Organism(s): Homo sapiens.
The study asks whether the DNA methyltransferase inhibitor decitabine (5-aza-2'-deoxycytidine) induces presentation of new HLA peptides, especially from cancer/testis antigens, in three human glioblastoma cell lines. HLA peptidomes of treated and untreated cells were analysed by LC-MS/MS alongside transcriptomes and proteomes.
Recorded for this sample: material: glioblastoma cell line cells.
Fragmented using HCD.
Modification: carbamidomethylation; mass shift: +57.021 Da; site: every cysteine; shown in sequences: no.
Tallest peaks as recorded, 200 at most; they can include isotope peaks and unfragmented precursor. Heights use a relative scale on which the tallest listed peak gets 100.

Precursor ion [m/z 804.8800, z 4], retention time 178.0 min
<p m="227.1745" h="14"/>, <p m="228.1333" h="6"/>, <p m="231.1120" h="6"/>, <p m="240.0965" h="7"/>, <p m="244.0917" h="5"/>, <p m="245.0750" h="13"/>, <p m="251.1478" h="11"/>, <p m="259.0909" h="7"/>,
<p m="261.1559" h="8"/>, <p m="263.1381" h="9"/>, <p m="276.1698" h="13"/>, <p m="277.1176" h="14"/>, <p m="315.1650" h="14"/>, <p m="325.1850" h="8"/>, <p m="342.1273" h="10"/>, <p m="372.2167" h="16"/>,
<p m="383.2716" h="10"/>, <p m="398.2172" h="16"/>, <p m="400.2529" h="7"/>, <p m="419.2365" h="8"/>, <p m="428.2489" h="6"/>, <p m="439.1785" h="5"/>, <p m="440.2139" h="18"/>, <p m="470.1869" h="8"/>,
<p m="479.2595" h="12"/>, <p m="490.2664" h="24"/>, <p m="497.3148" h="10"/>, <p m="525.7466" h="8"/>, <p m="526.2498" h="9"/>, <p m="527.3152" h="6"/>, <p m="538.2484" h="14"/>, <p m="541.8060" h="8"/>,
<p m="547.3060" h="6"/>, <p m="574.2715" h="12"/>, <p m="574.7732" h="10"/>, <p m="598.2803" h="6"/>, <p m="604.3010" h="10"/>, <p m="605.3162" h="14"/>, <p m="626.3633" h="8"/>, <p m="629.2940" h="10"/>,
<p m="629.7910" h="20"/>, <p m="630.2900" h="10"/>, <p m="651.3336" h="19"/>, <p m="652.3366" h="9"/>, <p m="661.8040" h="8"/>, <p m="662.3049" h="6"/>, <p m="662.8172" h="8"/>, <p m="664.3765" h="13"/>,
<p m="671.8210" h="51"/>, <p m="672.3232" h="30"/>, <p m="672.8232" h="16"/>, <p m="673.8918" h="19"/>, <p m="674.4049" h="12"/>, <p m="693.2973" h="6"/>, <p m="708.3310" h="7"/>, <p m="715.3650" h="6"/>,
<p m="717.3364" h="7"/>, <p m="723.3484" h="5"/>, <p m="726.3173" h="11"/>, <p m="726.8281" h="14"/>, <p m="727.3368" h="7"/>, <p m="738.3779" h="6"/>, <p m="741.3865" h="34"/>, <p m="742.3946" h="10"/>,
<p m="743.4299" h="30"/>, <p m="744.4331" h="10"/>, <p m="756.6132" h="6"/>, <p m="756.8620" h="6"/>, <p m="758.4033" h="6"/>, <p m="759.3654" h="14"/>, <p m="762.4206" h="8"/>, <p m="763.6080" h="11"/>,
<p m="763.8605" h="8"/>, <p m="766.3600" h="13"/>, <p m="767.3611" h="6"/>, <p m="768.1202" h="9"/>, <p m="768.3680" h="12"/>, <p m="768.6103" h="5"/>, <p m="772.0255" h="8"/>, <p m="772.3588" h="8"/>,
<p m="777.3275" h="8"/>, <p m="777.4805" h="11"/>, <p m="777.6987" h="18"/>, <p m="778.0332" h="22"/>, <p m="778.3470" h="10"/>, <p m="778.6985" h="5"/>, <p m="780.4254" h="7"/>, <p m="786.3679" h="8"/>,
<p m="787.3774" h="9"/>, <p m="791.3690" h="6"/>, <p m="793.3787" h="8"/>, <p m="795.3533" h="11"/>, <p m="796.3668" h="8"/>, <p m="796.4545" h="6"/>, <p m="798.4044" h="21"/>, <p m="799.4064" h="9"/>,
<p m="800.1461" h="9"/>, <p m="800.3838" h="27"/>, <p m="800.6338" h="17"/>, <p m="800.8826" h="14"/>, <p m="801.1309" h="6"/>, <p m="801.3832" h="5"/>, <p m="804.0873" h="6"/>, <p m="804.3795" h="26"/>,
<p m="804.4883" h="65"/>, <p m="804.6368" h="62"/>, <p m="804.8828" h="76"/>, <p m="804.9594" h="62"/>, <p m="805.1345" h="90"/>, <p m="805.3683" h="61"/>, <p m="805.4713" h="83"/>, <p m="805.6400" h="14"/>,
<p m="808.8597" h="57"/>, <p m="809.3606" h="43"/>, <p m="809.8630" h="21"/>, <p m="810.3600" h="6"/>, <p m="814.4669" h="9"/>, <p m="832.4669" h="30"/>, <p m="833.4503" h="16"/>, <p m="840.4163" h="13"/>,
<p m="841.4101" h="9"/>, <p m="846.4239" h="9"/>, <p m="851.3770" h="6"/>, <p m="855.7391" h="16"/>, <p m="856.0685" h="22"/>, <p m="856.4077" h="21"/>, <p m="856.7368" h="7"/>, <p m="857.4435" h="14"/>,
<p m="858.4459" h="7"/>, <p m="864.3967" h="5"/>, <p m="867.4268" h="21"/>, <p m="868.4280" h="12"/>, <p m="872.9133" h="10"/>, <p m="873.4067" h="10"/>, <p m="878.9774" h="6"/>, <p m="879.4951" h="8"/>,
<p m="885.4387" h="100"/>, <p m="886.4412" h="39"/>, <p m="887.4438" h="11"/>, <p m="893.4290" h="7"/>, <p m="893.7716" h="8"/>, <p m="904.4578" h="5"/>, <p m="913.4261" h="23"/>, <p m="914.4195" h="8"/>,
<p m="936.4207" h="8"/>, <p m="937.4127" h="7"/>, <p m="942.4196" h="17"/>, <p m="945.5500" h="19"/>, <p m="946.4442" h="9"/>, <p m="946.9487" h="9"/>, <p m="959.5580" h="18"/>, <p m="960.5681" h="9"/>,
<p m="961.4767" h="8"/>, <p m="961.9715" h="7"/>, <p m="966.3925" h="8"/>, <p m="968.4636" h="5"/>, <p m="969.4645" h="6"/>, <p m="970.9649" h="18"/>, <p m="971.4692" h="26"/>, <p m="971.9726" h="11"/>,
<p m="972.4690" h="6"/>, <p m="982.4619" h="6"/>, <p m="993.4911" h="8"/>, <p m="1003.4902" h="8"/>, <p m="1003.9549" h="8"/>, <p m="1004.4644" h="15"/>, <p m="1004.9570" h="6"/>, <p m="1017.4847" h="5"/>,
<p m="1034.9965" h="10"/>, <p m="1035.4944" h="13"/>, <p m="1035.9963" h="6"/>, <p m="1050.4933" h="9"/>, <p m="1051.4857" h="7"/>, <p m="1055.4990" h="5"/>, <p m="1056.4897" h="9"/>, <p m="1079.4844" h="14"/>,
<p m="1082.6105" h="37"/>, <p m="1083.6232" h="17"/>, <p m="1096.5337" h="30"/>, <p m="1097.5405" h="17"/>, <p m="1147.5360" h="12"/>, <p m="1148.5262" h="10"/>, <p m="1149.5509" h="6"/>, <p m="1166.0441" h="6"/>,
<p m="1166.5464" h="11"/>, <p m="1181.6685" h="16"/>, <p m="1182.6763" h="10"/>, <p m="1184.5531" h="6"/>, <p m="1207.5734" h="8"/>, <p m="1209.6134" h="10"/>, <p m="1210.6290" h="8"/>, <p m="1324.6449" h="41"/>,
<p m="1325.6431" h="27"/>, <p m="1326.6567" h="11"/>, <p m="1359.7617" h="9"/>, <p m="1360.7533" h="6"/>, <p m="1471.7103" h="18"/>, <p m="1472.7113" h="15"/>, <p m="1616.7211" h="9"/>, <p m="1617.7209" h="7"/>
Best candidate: RILNEDGSPNLDFKPEDQPHFDIKDEF as its M+1 isotope
Reliability: 90%
Modified residues: none
Chemical formula: C143H211N37O48
Share of listed intensity explained: 53%
Bonds covered: 19 of 26
From protein: Neudesin (NENF, Q9UMX5)
Position in protein: 146-172
Organism: Homo sapiens
Order taken from the database: R1-L3, P9-N10, P15-D17, K24-E26
Fragment assignments: {"227.1745": "int(IL)", "228.1333": "int(LN)", "244.0917": "int(NE)", "245.0750": "int(ED)", "276.1698": "int(FK)", "277.1176": "y2-H2O", "325.1850": "int(PNL)", "342.1273": "int(PED)", "383.2716": "b3", "440.2139": "int(PNLD)", "470.1869": "int(PEDQ)", "497.3148": "b4", "525.7466": "y8++", "526.2498": "y8++ 13C", "538.2484": "y4", "574.2715": "y9++", "574.7732": "y9++ 13C", "605.3162": "b11++", "626.3633": "b5", "629.2940": "y10-H2O++", "629.7910": "y10-NH3++", "630.2900": "y10-NH3++ 13C", "651.3336": "y5", "652.3366": "y5 13C", "662.8172": "b12++", "741.3865": "b6", "742.3946": "b6 13C", "766.3600": "y6", "767.3611": "y6 13C", "768.3680": "b20+++", "777.6987": "y19+++", "778.0332": "y19+++ 13C", "798.4044": "b7", "799.4064": "b7 13C", "800.3838": "prec-NH3++++", "800.6338": "prec-NH3++++ 13C", "800.8826": "prec-NH3++++ 13C2", "801.1309": "prec-NH3++++ 13C3", "804.6368": "prec++++", "804.8828": "prec++++ 13C", "805.1345": "prec++++ 13C2", "808.8597": "y13++", "809.3606": "y13++ 13C", "809.8630": "y13++ 13C2", "810.3600": "y13++ 13C3", "840.4163": "b15-NH3++", "855.7391": "b22+++", "856.0685": "b22+++ 13C", "856.4077": "b22+++ 13C2", "856.7368": "b22+++ 13C3", "857.4435": "a8", "858.4459": "a8 13C", "864.3967": "y14-NH3++", "867.4268": "b8-H2O", "868.4280": "b8-H2O 13C", "872.9133": "y14++", "885.4387": "b8", "886.4412": "b8 13C", "887.4438": "b8 13C2", "893.4290": "b23+++", "893.7716": "b23+++ 13C", "904.4578": "b16-H2O++", "913.4261": "y7", "946.4442": "y15++", "946.9487": "y15++ 13C", "970.9649": "b17++", "971.4692": "b17++ 13C", "971.9726": "b17++ 13C2", "972.4690": "b17++ 13C3", "1003.9549": "y16++", "1004.4644": "y16++ 13C", "1017.4847": "b26+++", "1034.9965": "b18++", "1035.4944": "b18++ 13C", "1035.9963": "b18++ 13C2", "1050.4933": "y8", "1096.5337": "b10", "1097.5405": "b10 13C", "1147.5360": "y9", "1166.0441": "y19++", "1166.5464": "y19++ 13C", "1209.6134": "b11", "1324.6449": "b12", "1325.6431": "b12 13C", "1326.6567": "b12 13C2", "1471.7103": "b13", "1472.7113": "b13 13C", "1616.7211": "y13", "1617.7209": "y13 13C"}